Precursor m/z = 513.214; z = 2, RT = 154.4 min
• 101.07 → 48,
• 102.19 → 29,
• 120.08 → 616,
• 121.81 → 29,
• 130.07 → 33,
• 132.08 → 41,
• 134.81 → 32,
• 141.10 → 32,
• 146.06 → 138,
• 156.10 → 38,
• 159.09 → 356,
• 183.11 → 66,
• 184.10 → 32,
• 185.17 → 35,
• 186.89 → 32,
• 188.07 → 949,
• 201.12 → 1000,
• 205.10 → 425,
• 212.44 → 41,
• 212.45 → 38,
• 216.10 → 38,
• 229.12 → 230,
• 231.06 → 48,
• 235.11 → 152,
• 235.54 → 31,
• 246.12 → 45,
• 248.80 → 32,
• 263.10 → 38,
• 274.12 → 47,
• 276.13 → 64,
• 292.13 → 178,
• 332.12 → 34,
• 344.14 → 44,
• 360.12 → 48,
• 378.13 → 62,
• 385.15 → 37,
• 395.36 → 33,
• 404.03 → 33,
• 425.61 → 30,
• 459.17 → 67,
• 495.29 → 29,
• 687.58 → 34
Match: DLDDFQSW
Chance of being right: 98%
Modified residues: none
Chemical formula: C46H60N10O17
Protein match: Spectrin beta chain, non-erythrocytic 1 (SPTBN1, Q01082)
Protein positions: 1070-1077
Organism: Homo sapiens
Termini: one end was not made by the enzyme
Fragment matches:
• 101.07 → 48 <imm(Q)>,
• 102.19 → 29 <unassigned>,
• 120.08 → 616 <imm(F)>,
• 121.81 → 29 <unassigned>,
• 130.07 → 33 <unassigned>,
• 132.08 → 41 <unassigned>,
• 134.81 → 32 <unassigned>,
• 141.10 → 32 <unassigned>,
• 146.06 → 138 <unassigned>,
• 156.10 → 38 <unassigned>,
• 159.09 → 356 <imm(W)>,
• 183.11 → 66 <unassigned>,
• 184.10 → 32 <unassigned>,
• 185.17 → 35 <unassigned>,
• 186.89 → 32 <unassigned>,
• 188.07 → 949 <unassigned>,
• 201.12 → 1000 <a2>,
• 205.10 → 425 <y1>,
• 212.44 → 41 <unassigned>,
• 212.45 → 38 <unassigned>,
• 216.10 → 38 <QS internal>,
• 229.12 → 230 <b2>,
• 231.06 → 48 <DD internal>,
• 235.11 → 152 <DF-CO internal>,
• 235.54 → 31 <unassigned>,
• 246.12 → 45 <unassigned>,
• 248.80 → 32 <unassigned>,
• 263.10 → 38 <DF internal>,
• 274.12 → 47 <y2-H2O>,
• 276.13 → 64 <FQ internal>,
• 292.13 → 178 <y2>,
• 332.12 → 34 <unassigned>,
• 344.14 → 44 <b3>,
• 360.12 → 48 <unassigned>,
• 378.13 → 62 <DDF internal>,
• 385.15 → 37 <unassigned>,
• 395.36 → 33 <unassigned>,
• 404.03 → 33 <unassigned>,
• 425.61 → 30 <unassigned>,
• 459.17 → 67 <b4>,
• 495.29 → 29 <unassigned>,
• 687.58 → 34 <unassigned>

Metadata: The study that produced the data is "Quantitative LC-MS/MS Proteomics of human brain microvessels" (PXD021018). The material is from Homo sapiens. Recorded for this sample: material: brain microvessels; extract: tryptic peptides (FASP). The sample was digested using trypsin. Spectra from Q Exactive HF, fragmentation method HCD.